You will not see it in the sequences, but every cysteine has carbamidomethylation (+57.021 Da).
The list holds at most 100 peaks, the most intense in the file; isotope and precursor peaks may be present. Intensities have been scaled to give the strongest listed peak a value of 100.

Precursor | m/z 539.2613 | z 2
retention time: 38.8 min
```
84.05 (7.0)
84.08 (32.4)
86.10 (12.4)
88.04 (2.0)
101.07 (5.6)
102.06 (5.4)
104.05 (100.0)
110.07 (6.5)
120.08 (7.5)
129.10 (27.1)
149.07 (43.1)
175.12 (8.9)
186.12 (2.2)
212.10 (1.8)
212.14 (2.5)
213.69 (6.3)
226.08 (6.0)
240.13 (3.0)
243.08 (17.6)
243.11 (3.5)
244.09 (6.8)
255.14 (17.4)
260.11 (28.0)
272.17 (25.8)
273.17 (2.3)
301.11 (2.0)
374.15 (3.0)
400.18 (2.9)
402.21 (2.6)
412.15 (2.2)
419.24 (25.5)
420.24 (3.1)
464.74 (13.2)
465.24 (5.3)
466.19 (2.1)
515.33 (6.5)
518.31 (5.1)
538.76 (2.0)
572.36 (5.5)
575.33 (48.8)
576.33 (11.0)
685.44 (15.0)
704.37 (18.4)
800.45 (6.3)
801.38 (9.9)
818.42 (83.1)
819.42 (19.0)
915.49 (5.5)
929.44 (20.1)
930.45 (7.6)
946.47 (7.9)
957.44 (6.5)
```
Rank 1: MQNEGVFPR
Estimated probability: 99%
Alternatives: none close
Modified residues: none
Precursor mass error: +0.7 ppm
Intensity explained: 74%
Cleavages seen: 8 of 8
Measured neutral mass: 1076.508 Da
Order not shown by the fragments: none
Explained peaks: [(84.05, "E-H2O immonium"), (101.07, "Q immonium"), (102.06, "E immonium"), (104.05, "M immonium"), (120.08, "F immonium"), (175.12, "y1"), (226.08, "internal-NE-H2O"), (243.08, "b2-NH3"), (243.11, "internal-QN"), (244.09, "internal-NE"), (255.14, "y2-NH3"), (260.11, "b2"), (272.17, "y2"), (273.17, "y2+i"), (301.11, "internal-NEG"), (374.15, "b3"), (400.18, "internal-NEGV"), (402.21, "y3-NH3"), (419.24, "y3"), (420.24, "y3+i"), (464.74, "y8-H2O^2"), (465.24, "y8-H2O^2+i"), (518.31, "y4"), (575.33, "y5"), (576.33, "y5+i"), (704.37, "y6"), (801.38, "y7-NH3"), (818.42, "y7"), (819.42, "y7+i"), (929.44, "y8-NH3"), (930.45, "y8-NH3+i"), (946.47, "y8")]

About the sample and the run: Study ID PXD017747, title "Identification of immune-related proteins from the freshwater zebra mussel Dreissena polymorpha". Species of origin: Dreissena polymorpha. The digesting enzyme was trypsin. Spectra were acquired on Q Exactive HF.